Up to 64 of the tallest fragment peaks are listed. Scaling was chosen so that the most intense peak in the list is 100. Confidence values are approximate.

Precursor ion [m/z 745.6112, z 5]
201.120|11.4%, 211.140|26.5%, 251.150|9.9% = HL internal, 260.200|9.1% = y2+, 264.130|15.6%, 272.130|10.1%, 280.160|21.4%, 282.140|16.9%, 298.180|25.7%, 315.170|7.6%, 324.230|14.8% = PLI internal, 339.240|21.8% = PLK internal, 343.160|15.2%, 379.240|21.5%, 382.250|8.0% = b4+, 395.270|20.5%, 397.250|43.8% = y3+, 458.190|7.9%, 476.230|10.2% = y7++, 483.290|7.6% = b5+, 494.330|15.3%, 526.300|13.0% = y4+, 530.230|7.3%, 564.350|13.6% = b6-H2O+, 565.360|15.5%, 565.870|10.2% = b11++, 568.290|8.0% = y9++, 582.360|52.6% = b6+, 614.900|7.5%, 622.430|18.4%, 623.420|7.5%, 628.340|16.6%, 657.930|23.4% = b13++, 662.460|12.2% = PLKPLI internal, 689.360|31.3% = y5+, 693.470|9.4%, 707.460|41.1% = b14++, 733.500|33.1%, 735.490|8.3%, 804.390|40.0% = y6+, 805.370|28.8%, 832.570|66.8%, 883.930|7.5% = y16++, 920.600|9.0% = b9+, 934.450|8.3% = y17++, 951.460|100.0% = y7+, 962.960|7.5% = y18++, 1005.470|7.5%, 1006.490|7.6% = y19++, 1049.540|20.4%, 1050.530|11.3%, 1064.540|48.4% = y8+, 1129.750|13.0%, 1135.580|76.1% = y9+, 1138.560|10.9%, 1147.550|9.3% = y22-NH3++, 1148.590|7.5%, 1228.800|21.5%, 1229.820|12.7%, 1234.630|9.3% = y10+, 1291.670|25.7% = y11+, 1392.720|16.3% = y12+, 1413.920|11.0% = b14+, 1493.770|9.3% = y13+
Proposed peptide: GKPVTVPLKPLIAVPTTSGTGSETTGVAIFDYEHLK, confident, 99%
Elemental formula: C170H275N41O52; Monoisotopic mass: 3723.0135 Da; Precursor error: +1.6 ppm; Share of listed intensity explained: 57%; Backbone bonds with an ion: 23 of 35; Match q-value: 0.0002; Species: Rattus norvegicus

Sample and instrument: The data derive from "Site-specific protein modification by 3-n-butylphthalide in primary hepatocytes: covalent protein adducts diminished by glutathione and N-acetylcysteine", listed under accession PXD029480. The biological source of the sample is Rattus norvegicus. The enzyme used for digestion was trypsin. The mass spectrometer used for acquisition was Q Exactive HF-X.